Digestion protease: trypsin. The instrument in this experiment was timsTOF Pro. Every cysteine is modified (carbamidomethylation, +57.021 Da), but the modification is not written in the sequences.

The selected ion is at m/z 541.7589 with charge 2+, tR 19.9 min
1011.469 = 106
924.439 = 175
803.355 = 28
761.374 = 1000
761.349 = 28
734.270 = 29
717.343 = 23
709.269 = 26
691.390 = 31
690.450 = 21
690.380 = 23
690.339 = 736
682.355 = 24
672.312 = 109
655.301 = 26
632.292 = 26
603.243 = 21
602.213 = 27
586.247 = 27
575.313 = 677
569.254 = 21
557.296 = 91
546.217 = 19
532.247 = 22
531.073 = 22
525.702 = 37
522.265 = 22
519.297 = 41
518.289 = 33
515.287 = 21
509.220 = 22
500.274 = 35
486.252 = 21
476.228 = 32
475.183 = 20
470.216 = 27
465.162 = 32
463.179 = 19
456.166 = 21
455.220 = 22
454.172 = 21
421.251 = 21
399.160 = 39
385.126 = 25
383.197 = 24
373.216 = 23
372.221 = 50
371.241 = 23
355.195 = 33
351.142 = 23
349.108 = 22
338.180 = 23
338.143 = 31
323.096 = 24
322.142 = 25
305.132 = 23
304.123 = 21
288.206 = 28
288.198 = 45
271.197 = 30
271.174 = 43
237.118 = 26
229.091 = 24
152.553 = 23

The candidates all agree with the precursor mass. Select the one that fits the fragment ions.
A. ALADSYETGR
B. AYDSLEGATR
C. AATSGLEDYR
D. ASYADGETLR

ASYADGETLR, candidate D.

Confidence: almost certain
What each peak is:
271.174: y2-NH3
288.206: y2
322.142: b3
371.241: y3-H2O
372.221: y3-NH3
500.274: y4-H2O
518.289: y4
557.296: y5-H2O
575.313: y5
690.339: y6
761.374: y7
924.439: y8
1011.469: y9